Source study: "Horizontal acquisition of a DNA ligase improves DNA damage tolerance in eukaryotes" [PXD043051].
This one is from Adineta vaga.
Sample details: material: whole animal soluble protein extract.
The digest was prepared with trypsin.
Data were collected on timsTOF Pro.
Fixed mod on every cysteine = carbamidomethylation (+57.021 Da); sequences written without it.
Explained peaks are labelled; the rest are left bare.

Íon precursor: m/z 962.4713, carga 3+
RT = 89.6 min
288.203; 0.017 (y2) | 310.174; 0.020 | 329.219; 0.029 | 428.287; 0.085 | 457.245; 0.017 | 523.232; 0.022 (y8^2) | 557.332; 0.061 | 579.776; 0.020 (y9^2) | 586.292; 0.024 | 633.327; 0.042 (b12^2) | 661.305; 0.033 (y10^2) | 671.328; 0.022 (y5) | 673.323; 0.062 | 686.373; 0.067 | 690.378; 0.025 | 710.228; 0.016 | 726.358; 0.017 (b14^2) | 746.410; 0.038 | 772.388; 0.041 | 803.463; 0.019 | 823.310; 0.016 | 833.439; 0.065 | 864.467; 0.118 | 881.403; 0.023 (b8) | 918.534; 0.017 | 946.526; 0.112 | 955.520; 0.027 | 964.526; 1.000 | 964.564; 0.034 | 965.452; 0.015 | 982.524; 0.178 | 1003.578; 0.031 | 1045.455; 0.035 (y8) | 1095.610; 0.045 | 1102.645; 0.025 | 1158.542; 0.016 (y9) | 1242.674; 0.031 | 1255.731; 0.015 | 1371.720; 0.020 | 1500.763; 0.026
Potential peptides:
1. VEESGEHIILGTGELYLDCVMHDLR (confidence 0.90)
Monoisotopic mass: 2884.3735 Da
Mass error: +6.4 ppm
Share of listed intensity explained: 10%
Bond coverage: 8 of 24
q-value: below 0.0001